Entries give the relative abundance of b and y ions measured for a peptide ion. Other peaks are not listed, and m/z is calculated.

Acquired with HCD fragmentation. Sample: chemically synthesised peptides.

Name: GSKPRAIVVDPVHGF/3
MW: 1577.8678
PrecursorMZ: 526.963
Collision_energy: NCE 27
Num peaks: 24
145.061 1 b(2)
166.086 3 y(1)
223.108 3 y(2)
278.648 3 y(5) 2+
355.719 4 b(7) 2+
360.167 12 y(3)
385.695 1 y(7) 2+
405.253 11 b(8) 2+
454.787 5 b(9) 2+
512.301 20 b(10) 2+
527.290 100 y(10) 2+
556.288 16 y(5)
560.827 7 b(11) 2+
610.362 9 b(12) 2+
653.867 19 y(12) 2+
671.315 9 y(6)
678.891 3 b(13) 2+
710.431 4 b(7)
717.914 3 y(13) 2+
770.383 7 y(7)
809.499 6 b(8)
869.452 2 y(8)
908.568 1 b(9)
1023.595 2 b(10)

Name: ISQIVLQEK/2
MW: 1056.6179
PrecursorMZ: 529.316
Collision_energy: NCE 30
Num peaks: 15
147.113 7 y(1)
201.123 37 b(2)
276.155 15 y(2)
308.687 6 y(5) 2+
329.182 35 b(3)
404.214 28 y(3)
429.258 10 y(7) 2+
442.266 10 b(4)
472.774 5 y(8) 2+
517.298 62 y(4)
541.334 11 b(5)
616.366 97 y(5)
729.451 100 y(6)
857.509 46 y(7)
944.541 98 y(8)

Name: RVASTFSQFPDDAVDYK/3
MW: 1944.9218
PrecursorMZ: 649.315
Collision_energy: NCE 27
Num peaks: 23
147.113 3 y(1)
310.176 15 y(2)
327.214 2 b(3)
331.685 6 b(6) 2+
375.201 9 b(7) 2+
414.246 2 b(4)
425.203 7 y(3)
439.230 4 b(8) 2+
461.711 43 y(8) 2+
512.764 9 b(9) 2+
515.294 19 b(5)
524.271 3 y(4)
535.245 12 y(9) 2+
595.309 5 y(5)
662.362 30 b(6)
710.336 7 y(6)
749.394 10 b(7)
825.362 10 y(7)
877.453 65 b(8)
922.415 100 y(8)
1024.521 22 b(9)
1069.484 16 y(9)
1197.542 1 y(10)

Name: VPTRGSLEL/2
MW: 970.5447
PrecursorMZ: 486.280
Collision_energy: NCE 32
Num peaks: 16
132.102 71 y(1)
197.128 24 b(2)
261.145 5 y(2)
298.176 2 b(3)
299.669 3 b(6) 2+
356.211 3 b(7) 2+
420.732 7 b(8) 2+
436.745 47 y(8) 2+
454.277 4 b(4)
511.299 1 b(5)
598.331 16 b(6)
674.383 5 y(6)
711.415 51 b(7)
775.431 39 y(7)
840.457 72 b(8)
872.484 100 y(8)

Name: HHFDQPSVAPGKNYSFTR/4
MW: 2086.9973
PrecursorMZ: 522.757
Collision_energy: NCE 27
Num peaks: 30
175.119 3 y(1)
269.114 9 b(4) 2+
275.125 9 b(2)
276.167 1 y(2)
333.143 19 b(5) 2+
357.186 12 y(9) 3+
380.865 5 y(10) 3+
381.670 3 b(6) 2+
423.235 4 y(3)
425.186 11 b(7) 2+
458.238 2 y(7) 2+
474.720 2 b(8) 2+
475.249 30 y(13) 3+
486.749 6 y(8) 2+
510.267 9 y(4)
535.275 100 y(9) 2+
537.220 14 b(4)
570.793 47 y(10) 2+
620.328 20 y(11) 2+
663.844 20 y(12) 2+
665.279 36 b(5)
673.330 6 y(5)
712.370 38 y(13) 2+
787.373 9 y(6)
849.364 3 b(7)
915.468 1 y(7)
948.432 2 b(8)
972.490 3 y(8)
1069.542 9 y(9)
1140.580 1 y(10)

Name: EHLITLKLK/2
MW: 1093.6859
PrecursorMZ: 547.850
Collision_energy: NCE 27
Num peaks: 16
147.113 23 y(1)
260.197 22 y(2)
267.109 100 b(2)
380.193 60 b(3)
388.292 12 y(3)
474.797 7 b(8) 2+
483.329 47 y(8) 2+
493.277 13 b(4)
501.376 12 y(4)
594.325 5 b(5)
602.424 54 y(5)
707.409 6 b(6)
715.508 69 y(6)
828.592 91 y(7)
835.504 4 b(7)
948.588 9 b(8)

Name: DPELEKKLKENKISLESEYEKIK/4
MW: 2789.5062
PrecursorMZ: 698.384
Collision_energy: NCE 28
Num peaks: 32
147.113 71 y(1)
213.087 29 b(2)
260.197 29 y(2)
340.703 14 y(5) 2+
342.130 57 b(3)
388.292 29 y(3)
448.740 57 y(7) 2+
517.334 29 y(4)
584.256 14 b(5)
589.340 29 b(15) 3+
613.319 14 y(10) 2+
632.354 43 b(16) 3+
661.365 29 b(17) 3+
680.398 86 y(5)
704.379 29 b(18) 3+
726.906 14 b(12) 2+
736.426 43 y(18) 3+
779.441 43 y(19) 3+
783.448 14 b(13) 2+
790.930 29 y(13) 2+
801.748 14 b(20) 3+
809.440 29 y(6)
817.135 100 y(20) 3+
855.451 29 y(14) 2+
860.149 71 y(21) 3+
882.141 29 b(22) 3+
896.472 100 y(7)
919.499 29 y(15) 2+
948.028 14 b(16) 2+
1025.515 43 y(8)
1056.065 29 b(18) 2+
1225.631 14 y(10)

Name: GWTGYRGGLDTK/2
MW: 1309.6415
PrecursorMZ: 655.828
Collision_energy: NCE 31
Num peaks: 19
147.113 23 y(1)
244.108 30 b(2)
248.160 100 y(2)
345.156 3 b(3)
363.187 5 y(3)
483.754 3 y(9) 2+
534.278 16 y(10) 2+
590.314 3 y(6)
627.317 5 y(11) 2+
721.342 4 b(6)
746.416 2 y(7)
778.363 1 b(7)
835.385 2 b(8)
909.479 2 y(8)
948.469 8 b(9)
966.500 14 y(9)
1063.496 90 b(10)
1067.548 23 y(10)
1164.543 9 b(11)

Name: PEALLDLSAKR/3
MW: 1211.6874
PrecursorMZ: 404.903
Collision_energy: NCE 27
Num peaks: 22
175.119 16 y(1)
187.629 3 y(3) 2+
227.103 29 b(2)
231.145 25 y(4) 2+
287.687 61 y(5) 2+
298.140 32 b(3)
303.214 10 y(2)
345.201 10 y(6) 2+
374.251 34 y(3)
401.743 28 y(7) 2+
411.224 32 b(4)
458.285 20 y(8) 2+
461.283 100 y(4)
493.803 38 y(9) 2+
524.308 9 b(5)
558.325 23 y(10) 2+
574.367 28 y(5)
639.335 39 b(6)
689.394 39 y(6)
752.419 1 b(7)
802.478 23 y(7)
915.562 3 y(8)

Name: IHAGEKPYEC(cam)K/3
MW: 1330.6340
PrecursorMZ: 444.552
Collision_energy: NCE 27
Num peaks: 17
147.113 5 y(1)
251.150 56 b(2)
307.143 21 y(2)
322.187 11 b(3)
348.655 47 y(5) 2+
367.203 2 b(7) 2+
379.209 2 b(4)
412.702 5 y(6) 2+
436.186 5 y(3)
505.734 16 y(8) 2+
508.251 9 b(5)
513.256 2 b(9) 2+
541.253 100 y(9) 2+
599.249 9 y(4)
609.782 23 y(10) 2+
636.346 4 b(6)
696.302 28 y(5)

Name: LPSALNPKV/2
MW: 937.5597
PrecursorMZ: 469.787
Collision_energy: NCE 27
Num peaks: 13
211.144 8 b(2)
298.176 1 b(3)
343.234 7 y(3)
369.213 2 b(4)
411.248 2 b(8) 2+
413.245 100 y(8) 2+
457.277 3 y(4)
482.297 1 b(5)
570.361 3 y(5)
596.340 4 b(6)
641.398 4 y(6)
728.430 24 y(7)
825.483 12 y(8)